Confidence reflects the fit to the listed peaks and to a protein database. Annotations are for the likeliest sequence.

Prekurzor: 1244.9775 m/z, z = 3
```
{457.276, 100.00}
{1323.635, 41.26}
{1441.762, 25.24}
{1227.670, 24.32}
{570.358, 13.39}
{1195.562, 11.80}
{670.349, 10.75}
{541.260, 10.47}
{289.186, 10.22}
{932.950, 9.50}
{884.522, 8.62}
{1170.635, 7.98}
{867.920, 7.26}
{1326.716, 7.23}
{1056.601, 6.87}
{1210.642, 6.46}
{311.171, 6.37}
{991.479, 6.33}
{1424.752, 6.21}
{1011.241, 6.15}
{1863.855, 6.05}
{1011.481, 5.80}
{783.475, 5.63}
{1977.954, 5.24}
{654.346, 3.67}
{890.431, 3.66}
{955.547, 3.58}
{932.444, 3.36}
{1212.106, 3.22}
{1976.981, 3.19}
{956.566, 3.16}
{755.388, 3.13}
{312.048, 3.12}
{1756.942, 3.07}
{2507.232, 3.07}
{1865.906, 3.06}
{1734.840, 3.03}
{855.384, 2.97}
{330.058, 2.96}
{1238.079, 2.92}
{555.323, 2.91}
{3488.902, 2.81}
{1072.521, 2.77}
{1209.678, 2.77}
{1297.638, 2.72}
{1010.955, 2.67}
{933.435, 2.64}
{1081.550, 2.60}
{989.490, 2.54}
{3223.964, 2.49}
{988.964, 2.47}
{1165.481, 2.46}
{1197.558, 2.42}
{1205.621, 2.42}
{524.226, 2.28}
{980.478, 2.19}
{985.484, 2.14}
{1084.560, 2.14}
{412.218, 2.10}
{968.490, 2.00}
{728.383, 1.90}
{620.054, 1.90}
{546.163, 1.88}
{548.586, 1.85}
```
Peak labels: 289.186: y3; 457.276: y5; 570.358: y6; 783.475: y8; 884.522: y9; 955.547: y10; 1056.601: y11; 1170.635: y12; 1227.670: y13; 1326.716: y14; 1441.762: y15; 1756.942: y18; 555.323: b5; 670.349: b6; 890.431: b8; 991.479: b9; 1195.562: b11; 1323.635: b12; 1734.840: b16; 867.920: b16^2+; 1863.855: b17; 932.444: b17^2+; 1976.981: b18; 1209.678: y13-H2O; 1210.642: y13-NH3; 1424.752: y15-NH3; 980.478: b18-NH3^2+; 311.171: internal-PAAA; 412.218: internal-PSNL; 541.260: internal-PSNLE; 654.346: internal-PSNLEI
Best match: ARVLDDGYTGFQPSNLEITTIDVGNTATNVIPAAAK - 0.99
Elemental formula: C163H262N44O56
Calculated mass: 3731.9006 Da
Intensity explained: 78%
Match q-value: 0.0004
Protein's organism: Caulobacter vibrioides
Precursor neutral mass: 3731.911 Da

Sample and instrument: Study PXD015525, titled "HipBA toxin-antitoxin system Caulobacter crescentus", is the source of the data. Source species: Caulobacter vibrioides NA1000. Proteolysis: trypsin. Fragmentation: HCD; instrument: Q Exactive.